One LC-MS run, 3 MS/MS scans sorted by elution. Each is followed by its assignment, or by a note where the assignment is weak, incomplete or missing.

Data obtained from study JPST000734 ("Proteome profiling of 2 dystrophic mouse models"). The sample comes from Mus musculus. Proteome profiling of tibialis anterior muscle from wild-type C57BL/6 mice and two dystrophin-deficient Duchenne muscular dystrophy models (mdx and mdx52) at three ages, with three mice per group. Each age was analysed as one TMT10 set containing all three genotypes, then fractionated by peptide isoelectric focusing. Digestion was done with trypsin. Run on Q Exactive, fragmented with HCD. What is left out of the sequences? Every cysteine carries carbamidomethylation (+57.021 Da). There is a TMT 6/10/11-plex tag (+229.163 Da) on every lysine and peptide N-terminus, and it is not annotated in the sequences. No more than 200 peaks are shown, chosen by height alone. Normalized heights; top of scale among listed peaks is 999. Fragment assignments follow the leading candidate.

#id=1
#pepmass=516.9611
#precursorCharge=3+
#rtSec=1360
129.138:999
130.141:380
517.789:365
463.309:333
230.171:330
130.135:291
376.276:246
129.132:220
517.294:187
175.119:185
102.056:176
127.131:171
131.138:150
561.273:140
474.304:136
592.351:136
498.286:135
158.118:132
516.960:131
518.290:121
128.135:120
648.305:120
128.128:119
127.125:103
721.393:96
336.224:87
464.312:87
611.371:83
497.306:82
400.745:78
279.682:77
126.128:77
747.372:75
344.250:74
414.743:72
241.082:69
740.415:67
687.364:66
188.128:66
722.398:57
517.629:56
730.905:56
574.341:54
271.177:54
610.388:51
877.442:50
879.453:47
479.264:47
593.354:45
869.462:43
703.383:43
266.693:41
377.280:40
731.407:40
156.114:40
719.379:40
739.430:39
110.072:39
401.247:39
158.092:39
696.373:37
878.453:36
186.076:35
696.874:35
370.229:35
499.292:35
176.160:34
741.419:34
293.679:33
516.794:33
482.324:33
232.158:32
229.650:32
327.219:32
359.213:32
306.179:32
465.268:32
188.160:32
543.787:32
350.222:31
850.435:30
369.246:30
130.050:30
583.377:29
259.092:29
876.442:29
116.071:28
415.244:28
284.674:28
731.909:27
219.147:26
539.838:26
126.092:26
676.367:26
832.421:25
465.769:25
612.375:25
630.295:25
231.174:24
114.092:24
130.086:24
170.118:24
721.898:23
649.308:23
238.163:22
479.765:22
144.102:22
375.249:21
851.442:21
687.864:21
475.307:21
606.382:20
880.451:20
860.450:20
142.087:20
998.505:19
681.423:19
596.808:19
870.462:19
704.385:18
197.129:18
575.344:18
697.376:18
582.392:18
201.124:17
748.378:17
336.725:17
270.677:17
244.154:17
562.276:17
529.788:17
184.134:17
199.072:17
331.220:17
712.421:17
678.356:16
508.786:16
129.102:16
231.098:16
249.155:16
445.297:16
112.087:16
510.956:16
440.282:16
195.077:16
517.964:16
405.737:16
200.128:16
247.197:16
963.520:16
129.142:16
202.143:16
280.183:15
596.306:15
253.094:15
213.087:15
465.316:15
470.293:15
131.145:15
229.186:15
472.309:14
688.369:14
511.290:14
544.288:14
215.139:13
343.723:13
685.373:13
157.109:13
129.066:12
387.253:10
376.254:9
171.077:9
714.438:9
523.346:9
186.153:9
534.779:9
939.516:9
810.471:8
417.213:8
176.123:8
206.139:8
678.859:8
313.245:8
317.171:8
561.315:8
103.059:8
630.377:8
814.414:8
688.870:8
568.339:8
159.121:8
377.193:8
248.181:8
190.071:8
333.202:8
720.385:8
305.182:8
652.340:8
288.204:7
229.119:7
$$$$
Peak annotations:
- 376.28: y(1)
- 463.31: y(2)
- 232.16: y(2) 2+
- 592.35: y(3)
- 359.21: b(1)
- 445.30: y(2)-H2O
- 574.34: y(3)-H2O
- 417.21: y(5)-NH3 2+
- 939.52: b(6)-H2O
- 331.22: a(1)
- 510.96: prec-H2O 3+
- 516.96: prec 3+
- 102.06: imm(E)
- 230.17: intact tag
- 126.13: reporter
- 127.13: reporter
- 127.13: reporter
- 128.13: reporter
- 128.14: reporter
- 129.13: reporter
- 129.14: reporter
- 129.14: reporter
- 130.14: reporter
- 130.14: reporter
- 131.14: reporter
- 131.15: reporter
- 103.06: imm(E) isotope
- 231.17: intact tag isotope
- 377.28: y(1) isotope
- 464.31: y(2) isotope
- 465.32: y(2) 2nd isotope
- 511.29: prec-H2O 3+ isotope
- 517.29: prec 3+ isotope
- 517.63: prec 3+ 2nd isotope
- 517.96: prec 3+ 3rd isotope
- 575.34: y(3)-H2O isotope
- 593.35: y(3) isotope
Likeliest peptide: ENILE(-h2o)FESK
Estimated confidence: 0.30
Runners-up: ENILE(-h2o)EFSK (0.25); ENILEE(-h2o)FSK (0.10)
Neutral mass: 1547.861 Da

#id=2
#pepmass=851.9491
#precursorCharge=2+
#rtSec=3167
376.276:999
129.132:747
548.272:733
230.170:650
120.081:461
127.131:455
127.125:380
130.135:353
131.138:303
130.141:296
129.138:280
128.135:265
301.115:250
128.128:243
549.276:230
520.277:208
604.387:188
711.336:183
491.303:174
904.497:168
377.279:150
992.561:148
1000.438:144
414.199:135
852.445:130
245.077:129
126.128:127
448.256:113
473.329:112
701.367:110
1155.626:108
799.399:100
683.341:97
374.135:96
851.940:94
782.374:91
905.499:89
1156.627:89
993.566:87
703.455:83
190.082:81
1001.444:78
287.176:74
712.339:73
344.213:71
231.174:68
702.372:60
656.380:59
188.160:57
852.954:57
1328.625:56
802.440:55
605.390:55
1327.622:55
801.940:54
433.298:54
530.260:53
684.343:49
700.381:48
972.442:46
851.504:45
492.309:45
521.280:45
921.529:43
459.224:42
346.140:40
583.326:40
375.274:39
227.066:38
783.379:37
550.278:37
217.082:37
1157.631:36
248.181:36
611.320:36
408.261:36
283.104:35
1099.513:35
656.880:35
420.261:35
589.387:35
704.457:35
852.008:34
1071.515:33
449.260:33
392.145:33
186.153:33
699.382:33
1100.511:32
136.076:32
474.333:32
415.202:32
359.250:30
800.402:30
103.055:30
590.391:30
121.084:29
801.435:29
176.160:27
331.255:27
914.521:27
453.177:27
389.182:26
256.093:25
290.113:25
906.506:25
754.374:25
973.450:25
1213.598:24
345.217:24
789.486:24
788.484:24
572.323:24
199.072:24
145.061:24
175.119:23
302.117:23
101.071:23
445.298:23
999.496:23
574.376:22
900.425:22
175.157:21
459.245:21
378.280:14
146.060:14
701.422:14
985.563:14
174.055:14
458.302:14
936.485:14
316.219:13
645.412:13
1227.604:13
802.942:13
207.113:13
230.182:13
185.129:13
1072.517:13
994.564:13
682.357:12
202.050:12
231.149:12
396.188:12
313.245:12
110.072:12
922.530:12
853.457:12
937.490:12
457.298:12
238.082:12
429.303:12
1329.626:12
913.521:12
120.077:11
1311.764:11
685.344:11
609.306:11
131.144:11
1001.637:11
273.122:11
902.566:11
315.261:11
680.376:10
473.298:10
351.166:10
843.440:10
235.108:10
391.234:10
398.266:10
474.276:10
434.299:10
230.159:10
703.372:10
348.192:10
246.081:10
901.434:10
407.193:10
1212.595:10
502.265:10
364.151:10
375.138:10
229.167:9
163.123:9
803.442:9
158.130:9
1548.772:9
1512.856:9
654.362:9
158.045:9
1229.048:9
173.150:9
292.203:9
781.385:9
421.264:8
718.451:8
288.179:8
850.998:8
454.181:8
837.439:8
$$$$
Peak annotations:
- 376.28: y(1)
- 491.30: y(2)
- 604.39: y(3)
- 703.46: y(4)
- 344.21: b(1)
- 457.30: b(2)
- 572.32: b(3)
- 1000.44: b(6)
- 1099.51: b(7)
- 1212.60: b(8)
- 1327.62: b(9)
- 359.25: y(1)-NH3
- 474.28: y(2)-NH3
- 316.22: a(1)
- 429.30: a(2)
- 972.44: a(6)
- 1071.52: a(7)
- 843.44: prec-NH3 2+
- 851.94: prec 2+
- 101.07: imm(Q)
- 120.08: imm(F)
- 230.17: intact tag
- 126.13: reporter
- 127.13: reporter
- 127.13: reporter
- 128.13: reporter
- 128.14: reporter
- 129.13: reporter
- 129.14: reporter
- 130.14: reporter
- 130.14: reporter
- 131.14: reporter
- 131.14: reporter
- 121.08: imm(F) isotope
- 231.17: intact tag isotope
- 345.22: b(1) isotope
- 377.28: y(1) isotope
- 378.28: y(1) 2nd isotope
- 492.31: y(2) isotope
- 605.39: y(3) isotope
- 704.46: y(4) isotope
- 852.45: prec 2+ isotope
- 852.95: prec 2+ 2nd isotope
- 853.46: prec 2+ 3rd isotope
- 973.45: a(6) isotope
- 1001.44: b(6) isotope
- 1072.52: a(7) isotope
- 1100.51: b(7) isotope
- 1328.63: b(9) isotope
- 1329.63: b(9) 2nd isotope
Likeliest peptide: NLDFQDVLDK + a potassium ion in place of a proton (+37.956 Da) (site open)
Estimated confidence: 0.90
Neutral mass: 1701.884 Da

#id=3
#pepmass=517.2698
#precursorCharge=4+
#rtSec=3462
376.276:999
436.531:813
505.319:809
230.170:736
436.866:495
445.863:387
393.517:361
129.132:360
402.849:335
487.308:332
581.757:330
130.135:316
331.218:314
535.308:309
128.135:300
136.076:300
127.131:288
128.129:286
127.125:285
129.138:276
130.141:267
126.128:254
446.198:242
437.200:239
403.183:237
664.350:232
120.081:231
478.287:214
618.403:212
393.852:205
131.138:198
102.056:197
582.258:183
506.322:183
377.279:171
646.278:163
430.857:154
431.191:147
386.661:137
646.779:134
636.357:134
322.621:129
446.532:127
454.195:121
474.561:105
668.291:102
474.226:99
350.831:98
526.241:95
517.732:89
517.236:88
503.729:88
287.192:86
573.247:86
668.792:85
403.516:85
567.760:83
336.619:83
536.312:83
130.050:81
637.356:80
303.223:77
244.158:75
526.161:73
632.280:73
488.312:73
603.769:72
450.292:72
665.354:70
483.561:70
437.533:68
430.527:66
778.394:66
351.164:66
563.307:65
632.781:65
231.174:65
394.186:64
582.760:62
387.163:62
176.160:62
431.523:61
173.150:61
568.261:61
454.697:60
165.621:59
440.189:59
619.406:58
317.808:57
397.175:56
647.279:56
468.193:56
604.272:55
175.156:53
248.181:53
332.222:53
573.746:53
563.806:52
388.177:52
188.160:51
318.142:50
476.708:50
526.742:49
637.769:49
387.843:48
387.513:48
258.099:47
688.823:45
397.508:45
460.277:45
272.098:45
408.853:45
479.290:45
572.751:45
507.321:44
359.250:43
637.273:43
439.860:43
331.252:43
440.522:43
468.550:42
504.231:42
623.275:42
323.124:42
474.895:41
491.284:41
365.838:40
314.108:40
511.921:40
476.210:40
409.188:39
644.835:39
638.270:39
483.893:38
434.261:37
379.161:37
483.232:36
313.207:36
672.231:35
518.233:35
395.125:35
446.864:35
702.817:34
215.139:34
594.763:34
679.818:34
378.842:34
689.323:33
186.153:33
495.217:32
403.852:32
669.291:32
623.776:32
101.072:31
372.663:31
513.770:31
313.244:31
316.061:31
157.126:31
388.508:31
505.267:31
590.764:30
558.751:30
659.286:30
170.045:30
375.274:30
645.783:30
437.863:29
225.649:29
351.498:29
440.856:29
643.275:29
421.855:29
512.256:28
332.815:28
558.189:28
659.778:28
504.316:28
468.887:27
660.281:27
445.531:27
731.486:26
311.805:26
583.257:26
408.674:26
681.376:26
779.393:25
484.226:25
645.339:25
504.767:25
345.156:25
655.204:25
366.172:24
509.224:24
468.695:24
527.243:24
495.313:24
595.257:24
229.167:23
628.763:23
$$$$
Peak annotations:
- 376.28: y(1)
- 505.32: y(2)
- 618.40: y(3)
- 731.49: y(4)
- 513.77: y(6) 2+
- 563.31: y(7) 2+
- 644.84: y(8) 2+
- 331.22: b(1)
- 478.29: b(2)
- 535.31: b(3)
- 664.35: b(4)
- 778.39: b(5)
- 359.25: y(1)-NH3
- 487.31: y(2)-H2O
- 244.16: y(2)-H2O 2+
- 504.77: y(6)-H2O 2+
- 460.28: b(2)-H2O
- 303.22: a(1)
- 450.29: a(2)
- 636.36: a(4)
- 395.13: int. VQE(ca)
- 558.19: int. YVQE(ca)
- 101.07: imm(Q)
- 102.06: imm(E)
- 120.08: imm(F)
- 136.08: imm(Y)
- 230.17: intact tag
- 126.13: reporter
- 127.13: reporter
- 127.13: reporter
- 128.13: reporter
- 128.14: reporter
- 129.13: reporter
- 129.14: reporter
- 130.14: reporter
- 130.14: reporter
- 131.14: reporter
- 231.17: intact tag isotope
- 332.22: b(1) isotope
- 377.28: y(1) isotope
- 479.29: b(2) isotope
- 488.31: y(2)-H2O isotope
- 505.27: y(6)-H2O 2+ isotope
- 506.32: y(2) isotope
- 507.32: y(2) 2nd isotope
- 536.31: b(3) isotope
- 563.81: y(7) 2+ isotope
- 619.41: y(3) isotope
- 637.36: a(4) isotope
- 645.34: y(8) 2+ isotope
- 665.35: b(4) isotope
- 779.39: b(5) isotope
Likeliest peptide: TFGENYVQELLEK with a calcium ion in place of two protons (+37.947 Da); the site is not settled
Estimated confidence: 0.90
Neutral mass: 2065.050 Da